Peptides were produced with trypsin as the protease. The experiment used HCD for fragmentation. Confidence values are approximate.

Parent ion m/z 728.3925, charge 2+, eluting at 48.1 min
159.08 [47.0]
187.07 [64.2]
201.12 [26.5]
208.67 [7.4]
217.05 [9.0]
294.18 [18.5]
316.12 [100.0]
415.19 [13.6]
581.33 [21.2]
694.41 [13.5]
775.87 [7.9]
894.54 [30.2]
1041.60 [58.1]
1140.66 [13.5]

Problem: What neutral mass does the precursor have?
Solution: Applying (m/z − 1.00728) × 2 yields 1454.770 Da.

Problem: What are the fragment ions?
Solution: a2 159.08, b2 187.07, internal-SL 201.12, y2 294.18, b3 316.12, b4 415.19, y5 581.33, y6 694.41, y8 894.54, y9 1041.60, y10 1140.66

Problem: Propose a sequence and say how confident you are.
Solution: DAEVFSLLSTVFK [99%]

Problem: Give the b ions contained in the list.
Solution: b2, b3 and b4.

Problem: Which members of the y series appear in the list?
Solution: y2, y5, y6, y8, y9 and y10.

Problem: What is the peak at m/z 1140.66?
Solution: At m/z 1140.66 the ion is y10, which denotes the last 10 residues (VFSLLSTVFK), charge 1+.

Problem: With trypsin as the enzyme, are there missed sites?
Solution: No, none.